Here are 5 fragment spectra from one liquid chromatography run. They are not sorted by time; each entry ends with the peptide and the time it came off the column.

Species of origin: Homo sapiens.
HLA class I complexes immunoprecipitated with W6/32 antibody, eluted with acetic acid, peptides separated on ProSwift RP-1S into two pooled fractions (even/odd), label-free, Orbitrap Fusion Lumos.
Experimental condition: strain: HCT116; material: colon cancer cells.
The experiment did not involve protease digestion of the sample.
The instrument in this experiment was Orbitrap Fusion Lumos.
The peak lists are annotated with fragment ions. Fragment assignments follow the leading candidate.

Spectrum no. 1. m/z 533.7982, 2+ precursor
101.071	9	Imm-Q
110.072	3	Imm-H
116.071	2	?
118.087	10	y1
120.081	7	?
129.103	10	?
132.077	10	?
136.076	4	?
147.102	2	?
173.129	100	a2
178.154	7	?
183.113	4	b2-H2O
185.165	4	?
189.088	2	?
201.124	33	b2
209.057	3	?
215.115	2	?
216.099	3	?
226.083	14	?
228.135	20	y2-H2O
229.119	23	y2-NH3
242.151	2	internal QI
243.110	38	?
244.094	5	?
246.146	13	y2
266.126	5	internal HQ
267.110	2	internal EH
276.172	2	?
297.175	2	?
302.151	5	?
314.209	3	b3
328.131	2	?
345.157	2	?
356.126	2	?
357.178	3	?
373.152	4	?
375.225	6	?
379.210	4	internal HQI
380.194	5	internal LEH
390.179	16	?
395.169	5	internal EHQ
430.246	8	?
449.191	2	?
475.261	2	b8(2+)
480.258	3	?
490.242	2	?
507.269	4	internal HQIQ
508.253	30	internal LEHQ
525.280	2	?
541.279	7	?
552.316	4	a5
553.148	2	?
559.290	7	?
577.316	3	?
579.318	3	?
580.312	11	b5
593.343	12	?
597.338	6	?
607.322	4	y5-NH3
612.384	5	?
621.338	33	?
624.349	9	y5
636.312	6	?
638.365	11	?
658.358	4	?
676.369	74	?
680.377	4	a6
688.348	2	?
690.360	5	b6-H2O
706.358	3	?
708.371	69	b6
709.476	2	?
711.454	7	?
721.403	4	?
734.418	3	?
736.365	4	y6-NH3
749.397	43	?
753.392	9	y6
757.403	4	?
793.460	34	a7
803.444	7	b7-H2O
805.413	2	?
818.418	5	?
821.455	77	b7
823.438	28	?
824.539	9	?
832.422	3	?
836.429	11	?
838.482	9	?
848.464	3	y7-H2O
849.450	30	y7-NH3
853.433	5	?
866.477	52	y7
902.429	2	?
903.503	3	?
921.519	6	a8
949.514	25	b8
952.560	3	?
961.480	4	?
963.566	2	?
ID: SILEHQIQV
Chance of being right: 0.99
Could also be: n/a
Apparently also in the isolation window: NQFPGFKEV (2+), giving b2 243.110, y3 375.225, b3 390.179, y5 579.318, y6 676.369, y7 823.438
Eluted at 56.1 min

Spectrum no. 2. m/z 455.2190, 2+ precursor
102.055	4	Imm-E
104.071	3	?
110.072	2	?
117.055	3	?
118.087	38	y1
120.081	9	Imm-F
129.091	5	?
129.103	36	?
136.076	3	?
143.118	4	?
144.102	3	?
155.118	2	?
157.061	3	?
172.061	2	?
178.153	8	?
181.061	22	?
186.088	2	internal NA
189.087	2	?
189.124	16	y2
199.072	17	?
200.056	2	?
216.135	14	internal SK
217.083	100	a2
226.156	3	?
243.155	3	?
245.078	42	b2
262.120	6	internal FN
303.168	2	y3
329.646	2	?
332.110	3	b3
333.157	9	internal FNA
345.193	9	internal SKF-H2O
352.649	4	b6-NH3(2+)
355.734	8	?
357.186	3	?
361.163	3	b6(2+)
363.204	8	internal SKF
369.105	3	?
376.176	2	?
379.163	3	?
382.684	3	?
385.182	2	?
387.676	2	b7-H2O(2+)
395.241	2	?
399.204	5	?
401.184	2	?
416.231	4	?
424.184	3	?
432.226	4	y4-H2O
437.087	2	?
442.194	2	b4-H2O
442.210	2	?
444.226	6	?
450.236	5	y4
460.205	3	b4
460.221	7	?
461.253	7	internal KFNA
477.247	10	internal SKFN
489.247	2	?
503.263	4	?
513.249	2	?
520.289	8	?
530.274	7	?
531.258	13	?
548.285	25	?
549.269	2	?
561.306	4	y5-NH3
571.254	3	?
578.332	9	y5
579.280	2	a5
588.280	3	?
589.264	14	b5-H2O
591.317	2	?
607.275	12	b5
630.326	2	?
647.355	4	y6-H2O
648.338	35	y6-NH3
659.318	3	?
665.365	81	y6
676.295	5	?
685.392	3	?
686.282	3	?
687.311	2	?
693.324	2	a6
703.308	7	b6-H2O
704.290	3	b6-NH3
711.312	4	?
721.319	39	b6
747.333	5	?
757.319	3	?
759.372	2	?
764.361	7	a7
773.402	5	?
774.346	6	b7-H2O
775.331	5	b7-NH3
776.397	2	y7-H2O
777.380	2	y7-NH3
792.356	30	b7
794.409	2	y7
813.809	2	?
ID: DESKFNAV
Chance of being right: 0.99
Could also be: n/a
Eluted at 41.8 min

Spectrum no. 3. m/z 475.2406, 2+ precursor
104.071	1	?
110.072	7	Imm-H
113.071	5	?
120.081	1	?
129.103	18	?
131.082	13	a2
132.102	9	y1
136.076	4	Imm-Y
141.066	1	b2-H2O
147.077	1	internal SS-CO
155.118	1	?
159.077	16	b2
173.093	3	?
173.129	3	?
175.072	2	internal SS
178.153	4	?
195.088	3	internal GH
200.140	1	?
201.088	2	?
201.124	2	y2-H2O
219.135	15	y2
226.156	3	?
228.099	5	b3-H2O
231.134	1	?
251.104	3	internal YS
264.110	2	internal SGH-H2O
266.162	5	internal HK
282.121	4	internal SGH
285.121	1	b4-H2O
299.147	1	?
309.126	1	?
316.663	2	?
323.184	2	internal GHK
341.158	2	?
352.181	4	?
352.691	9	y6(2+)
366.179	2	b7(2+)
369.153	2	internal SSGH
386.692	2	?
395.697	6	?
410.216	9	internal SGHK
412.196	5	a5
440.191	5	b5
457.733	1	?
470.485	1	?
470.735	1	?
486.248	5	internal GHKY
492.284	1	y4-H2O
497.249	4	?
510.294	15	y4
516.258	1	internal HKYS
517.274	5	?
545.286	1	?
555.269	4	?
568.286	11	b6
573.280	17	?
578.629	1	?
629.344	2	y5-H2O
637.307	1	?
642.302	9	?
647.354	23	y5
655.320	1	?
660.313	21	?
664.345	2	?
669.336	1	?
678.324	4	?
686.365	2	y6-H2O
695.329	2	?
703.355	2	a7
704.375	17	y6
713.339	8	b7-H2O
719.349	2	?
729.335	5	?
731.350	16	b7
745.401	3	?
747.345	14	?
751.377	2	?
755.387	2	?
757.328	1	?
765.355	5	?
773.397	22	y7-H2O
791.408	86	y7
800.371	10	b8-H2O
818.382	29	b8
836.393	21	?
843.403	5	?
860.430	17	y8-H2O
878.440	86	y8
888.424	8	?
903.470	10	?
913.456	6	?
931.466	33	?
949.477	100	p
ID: ASSGHKYSL
Chance of being right: 0.99
Could also be: n/a
Eluted at 28.6 min

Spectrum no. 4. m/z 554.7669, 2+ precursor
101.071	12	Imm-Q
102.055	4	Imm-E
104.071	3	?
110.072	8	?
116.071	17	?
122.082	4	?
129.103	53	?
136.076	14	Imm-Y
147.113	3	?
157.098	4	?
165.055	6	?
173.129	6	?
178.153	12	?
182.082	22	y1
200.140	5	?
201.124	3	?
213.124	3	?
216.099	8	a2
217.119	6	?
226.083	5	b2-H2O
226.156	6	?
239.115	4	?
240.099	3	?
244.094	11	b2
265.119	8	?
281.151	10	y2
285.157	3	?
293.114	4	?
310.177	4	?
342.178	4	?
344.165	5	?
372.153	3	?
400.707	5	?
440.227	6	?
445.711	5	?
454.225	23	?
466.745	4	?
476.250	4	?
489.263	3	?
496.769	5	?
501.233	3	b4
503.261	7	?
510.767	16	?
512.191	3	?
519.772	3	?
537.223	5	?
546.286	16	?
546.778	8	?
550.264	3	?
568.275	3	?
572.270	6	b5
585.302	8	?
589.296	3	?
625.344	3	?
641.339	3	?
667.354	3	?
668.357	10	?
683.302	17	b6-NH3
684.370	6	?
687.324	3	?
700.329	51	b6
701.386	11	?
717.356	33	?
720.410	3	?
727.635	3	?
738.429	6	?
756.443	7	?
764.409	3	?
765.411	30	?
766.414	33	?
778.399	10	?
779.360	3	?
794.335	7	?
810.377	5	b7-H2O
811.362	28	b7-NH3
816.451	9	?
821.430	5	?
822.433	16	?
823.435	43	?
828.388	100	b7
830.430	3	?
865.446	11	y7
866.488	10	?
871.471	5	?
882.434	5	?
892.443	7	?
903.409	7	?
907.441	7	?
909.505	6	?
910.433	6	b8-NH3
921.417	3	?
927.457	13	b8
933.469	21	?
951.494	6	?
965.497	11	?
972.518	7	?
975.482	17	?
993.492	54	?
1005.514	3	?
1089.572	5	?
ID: NEKEAQQVY
Chance of being right: 0.99
Could also be: n/a
Apparently also in the isolation window: HTDPVHLYK (2+), giving y1 147.113, b2 239.115, y2 310.177, b5 550.264, b6 687.324, y6 756.443, y7 871.471, y8 972.518
Eluted at 31.4 min

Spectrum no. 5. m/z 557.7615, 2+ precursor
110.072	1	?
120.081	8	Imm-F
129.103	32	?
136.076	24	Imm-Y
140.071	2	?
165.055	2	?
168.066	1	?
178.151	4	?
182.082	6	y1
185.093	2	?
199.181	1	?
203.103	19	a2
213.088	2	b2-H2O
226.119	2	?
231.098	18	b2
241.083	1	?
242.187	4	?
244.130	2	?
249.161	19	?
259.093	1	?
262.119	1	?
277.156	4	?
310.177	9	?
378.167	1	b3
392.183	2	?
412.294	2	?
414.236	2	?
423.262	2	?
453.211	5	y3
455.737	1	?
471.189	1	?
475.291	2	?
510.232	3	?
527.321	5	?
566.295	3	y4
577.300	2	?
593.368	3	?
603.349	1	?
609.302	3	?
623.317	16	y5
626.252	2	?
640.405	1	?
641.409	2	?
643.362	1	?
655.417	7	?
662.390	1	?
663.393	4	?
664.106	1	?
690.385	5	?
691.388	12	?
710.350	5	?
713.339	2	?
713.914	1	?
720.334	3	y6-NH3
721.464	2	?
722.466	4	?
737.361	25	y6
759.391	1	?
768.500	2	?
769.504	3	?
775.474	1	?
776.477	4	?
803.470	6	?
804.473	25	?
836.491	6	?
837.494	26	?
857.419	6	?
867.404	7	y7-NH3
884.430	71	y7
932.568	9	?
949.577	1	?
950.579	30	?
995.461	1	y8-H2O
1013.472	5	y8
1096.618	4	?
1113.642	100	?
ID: TEFNGIRDY
Chance of being right: 0.99
Could also be: n/a
Apparently also in the isolation window: YLDKGILKY (2+), giving b2 277.156, y2 310.177, b3 392.183, y3 423.262, b5 577.300, y5 593.368, b6 690.385, y6 721.464, b7 803.470, y7 836.491, y8 949.577
Eluted at 50.5 min